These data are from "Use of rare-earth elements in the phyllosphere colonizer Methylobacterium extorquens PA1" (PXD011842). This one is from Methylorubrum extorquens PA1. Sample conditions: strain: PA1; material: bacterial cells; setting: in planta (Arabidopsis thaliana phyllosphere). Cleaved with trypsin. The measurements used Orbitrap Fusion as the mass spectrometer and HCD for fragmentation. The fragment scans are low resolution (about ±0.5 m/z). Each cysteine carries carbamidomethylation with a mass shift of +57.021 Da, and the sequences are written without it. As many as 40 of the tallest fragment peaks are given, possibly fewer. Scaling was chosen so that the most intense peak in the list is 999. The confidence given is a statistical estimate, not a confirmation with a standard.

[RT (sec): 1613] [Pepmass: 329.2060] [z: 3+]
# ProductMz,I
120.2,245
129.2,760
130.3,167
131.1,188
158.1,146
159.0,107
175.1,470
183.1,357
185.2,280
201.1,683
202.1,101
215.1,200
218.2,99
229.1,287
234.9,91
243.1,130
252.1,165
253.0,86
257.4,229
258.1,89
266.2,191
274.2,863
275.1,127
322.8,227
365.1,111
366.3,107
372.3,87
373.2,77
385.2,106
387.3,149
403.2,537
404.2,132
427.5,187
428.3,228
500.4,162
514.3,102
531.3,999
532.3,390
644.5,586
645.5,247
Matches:
- IEVIKEVR (confident)
Mods: none
Calculated monoisotopic mass: 984.5968 Da
Backbone bonds with an ion: 6 of 7
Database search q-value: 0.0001
From protein: Large ribosomal subunit protein bL12 (rplL, A9W8N7)
Residues: 71-78
Taxon: Methylorubrum extorquens
Ions assigned: 158.1 y1-NH3; 175.1 y1; 215.1 a2; 243.1 b2; 266.2 y4++; 274.2 y2; 322.8 y5++; 372.3 y6++; 385.2 y3-H2O; 403.2 y3; 404.2 y3 iso1; 514.3 y4-NH3; 531.3 y4; 532.3 y4 iso1; 644.5 y5; 645.5 y5 iso1